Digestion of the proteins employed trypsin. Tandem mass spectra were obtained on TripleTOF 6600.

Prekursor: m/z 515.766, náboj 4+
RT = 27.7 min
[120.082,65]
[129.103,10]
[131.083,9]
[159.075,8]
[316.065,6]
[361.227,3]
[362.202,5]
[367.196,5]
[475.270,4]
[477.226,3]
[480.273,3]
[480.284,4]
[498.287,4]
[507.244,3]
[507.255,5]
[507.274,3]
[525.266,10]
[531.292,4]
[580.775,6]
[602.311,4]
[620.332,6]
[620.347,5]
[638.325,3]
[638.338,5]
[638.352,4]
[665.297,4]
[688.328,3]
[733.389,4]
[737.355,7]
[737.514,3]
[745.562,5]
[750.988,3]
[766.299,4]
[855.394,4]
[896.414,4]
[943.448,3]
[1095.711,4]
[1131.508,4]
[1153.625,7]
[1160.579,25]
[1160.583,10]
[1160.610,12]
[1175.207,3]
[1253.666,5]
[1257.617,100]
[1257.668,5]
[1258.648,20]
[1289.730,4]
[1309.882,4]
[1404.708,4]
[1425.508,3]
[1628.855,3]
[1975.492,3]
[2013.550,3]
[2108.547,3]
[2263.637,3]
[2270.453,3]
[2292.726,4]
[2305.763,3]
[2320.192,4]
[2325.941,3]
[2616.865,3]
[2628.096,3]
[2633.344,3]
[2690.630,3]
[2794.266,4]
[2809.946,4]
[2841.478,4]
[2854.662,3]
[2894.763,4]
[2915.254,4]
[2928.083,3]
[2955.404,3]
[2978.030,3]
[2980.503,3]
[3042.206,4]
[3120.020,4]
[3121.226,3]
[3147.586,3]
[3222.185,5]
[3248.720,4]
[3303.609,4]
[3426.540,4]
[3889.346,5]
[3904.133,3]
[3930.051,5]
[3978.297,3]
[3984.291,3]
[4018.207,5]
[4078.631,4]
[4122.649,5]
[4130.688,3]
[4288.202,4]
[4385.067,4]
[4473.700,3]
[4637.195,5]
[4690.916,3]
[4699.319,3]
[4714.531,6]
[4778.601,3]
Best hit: SAPSVTLFPPSKEELDTNK
How sure: very likely
Runners-up: nothing close
Mods: none
Molecular formula: C91H146N22O32
Explained intensity: 41%
Bond coverage: 8 of 18
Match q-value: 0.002
Precursor neutral mass: 2059.035 Da
Order taken from the database: S1-A2, S4-L7, P10-L15, N18-K19
Identified fragments:
- 120.082: Imm-F
- 129.103: y1-H2O
- 131.083: y2++
- 159.075: b2
- 362.202: y3
- 477.226: y4
- 498.287: int. PSVTL
- 525.266: b6-H2O
- 602.311: y16+++
- 638.352: b7-H2O
- 1160.579: y10
- 1257.617: y11
- 1404.708: y12